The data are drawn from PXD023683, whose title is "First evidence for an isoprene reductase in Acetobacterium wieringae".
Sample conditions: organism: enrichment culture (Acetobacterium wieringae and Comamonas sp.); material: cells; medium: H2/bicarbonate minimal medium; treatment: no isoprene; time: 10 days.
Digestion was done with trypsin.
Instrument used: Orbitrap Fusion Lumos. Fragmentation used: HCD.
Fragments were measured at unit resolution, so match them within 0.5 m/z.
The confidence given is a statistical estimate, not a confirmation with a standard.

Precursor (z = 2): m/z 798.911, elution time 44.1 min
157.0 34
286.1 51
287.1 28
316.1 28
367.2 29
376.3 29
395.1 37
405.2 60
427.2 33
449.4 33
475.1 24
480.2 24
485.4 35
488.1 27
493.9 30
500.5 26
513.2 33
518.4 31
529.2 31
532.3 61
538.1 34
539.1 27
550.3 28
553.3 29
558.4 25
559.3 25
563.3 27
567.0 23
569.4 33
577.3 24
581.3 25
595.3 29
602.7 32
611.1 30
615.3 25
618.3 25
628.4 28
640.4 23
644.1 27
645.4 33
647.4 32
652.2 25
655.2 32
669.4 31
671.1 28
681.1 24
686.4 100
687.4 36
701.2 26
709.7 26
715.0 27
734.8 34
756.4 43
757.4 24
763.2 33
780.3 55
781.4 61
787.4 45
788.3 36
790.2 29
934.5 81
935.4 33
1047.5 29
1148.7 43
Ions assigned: 518.4 [y4] | 686.4 [y6] | 787.4 [y7] | 934.5 [y8] | 1047.5 [y9] | 1148.7 [y10] | 157.0 [b1] | 286.1 [b2] | 449.4 [b3] | 550.3 [b4] | 532.3 [b4-H2O] | 645.4 [b5-H2O] | 790.2 [parent-H2O++] | 687.4 [y6 M+1] | 935.4 [y8 M+1]
Putative IDs:
#1 [Carbamyl]-LEYTLFTPAEEIK: probable, 85%
Mods: carbamylation on the N-terminus
Measured neutral mass: 1595.807 Da
Residues whose order the peaks leave open: P8-A9, E10-K13